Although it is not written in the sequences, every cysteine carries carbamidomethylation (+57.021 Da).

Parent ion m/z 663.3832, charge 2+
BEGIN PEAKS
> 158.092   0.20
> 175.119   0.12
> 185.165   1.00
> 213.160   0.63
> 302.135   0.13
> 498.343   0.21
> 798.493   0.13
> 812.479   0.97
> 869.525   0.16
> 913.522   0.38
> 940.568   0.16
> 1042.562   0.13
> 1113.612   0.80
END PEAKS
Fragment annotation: 175.12: y1, 812.48: y7, 913.52: y8, 1042.56: y9, 1113.61: y10, 213.16: b2, 158.09: y1-NH3, 185.17: a2, 302.14: internal AET
What it could be:
* IVAETPGAIWIR 0.90
Mods: none
Chemical formula: C62H100N16O16
Share of listed intensity explained: 87%
Backbone bonds with an ion: 5 of 11
From protein: Cysteine synthase A (cysK, A0ACD4B229)
Order not shown by the fragments: I1-V2, P6-I11

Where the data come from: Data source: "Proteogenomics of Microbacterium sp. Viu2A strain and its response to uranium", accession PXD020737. Organism(s): Microbacterium sp. Experimental condition: strain: Viu2A. Digestion protease: trypsin. Measurements were performed with Q Exactive HF as the instrument.